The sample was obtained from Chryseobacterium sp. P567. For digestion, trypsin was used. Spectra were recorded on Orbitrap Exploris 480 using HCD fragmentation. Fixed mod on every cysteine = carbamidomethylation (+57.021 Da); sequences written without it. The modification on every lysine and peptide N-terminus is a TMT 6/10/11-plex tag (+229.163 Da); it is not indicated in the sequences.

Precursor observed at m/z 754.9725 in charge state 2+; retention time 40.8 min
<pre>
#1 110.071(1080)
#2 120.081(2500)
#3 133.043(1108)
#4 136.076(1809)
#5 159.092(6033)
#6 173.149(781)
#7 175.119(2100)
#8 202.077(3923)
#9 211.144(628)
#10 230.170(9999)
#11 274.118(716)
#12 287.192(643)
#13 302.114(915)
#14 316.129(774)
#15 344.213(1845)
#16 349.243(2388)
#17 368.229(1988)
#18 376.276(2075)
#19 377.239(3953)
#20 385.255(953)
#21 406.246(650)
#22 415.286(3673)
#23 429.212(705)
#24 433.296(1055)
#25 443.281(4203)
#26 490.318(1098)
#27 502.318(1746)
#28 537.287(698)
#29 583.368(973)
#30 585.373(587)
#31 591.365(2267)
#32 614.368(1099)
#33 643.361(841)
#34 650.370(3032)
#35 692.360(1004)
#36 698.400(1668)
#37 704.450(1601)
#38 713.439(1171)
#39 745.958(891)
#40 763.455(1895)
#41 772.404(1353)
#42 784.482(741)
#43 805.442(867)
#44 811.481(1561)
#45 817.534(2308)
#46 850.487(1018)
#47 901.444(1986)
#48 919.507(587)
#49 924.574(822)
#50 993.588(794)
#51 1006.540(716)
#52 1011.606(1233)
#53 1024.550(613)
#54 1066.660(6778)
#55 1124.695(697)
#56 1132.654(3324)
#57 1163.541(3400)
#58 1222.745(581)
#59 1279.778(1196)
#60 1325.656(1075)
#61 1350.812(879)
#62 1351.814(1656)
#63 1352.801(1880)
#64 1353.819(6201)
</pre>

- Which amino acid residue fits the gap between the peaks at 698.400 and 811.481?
  They sit 113.081 apart, and that matches leucine or isoleucine (L/I) (residue mass 113.084).

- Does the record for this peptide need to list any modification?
  No reportable modification.

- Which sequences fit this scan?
  GGVPSALISLPLR
Confidence: 99%

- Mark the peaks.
  175.119,y_1
385.255,y_3
585.373,y_5
1066.660,y_10
583.368,y_11²⁺
1222.745,y_12
287.192,b_1
344.213,b_2
443.281,b_3
698.400,b_6
811.481,b_7
924.574,b_8
1011.606,b_9
1124.695,b_10
368.229,y_3-NH3
993.588,b_9-H2O
415.286,a_3
745.958,prec-H2O²⁺
230.170,whole tag

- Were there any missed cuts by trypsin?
  No missed cleavages.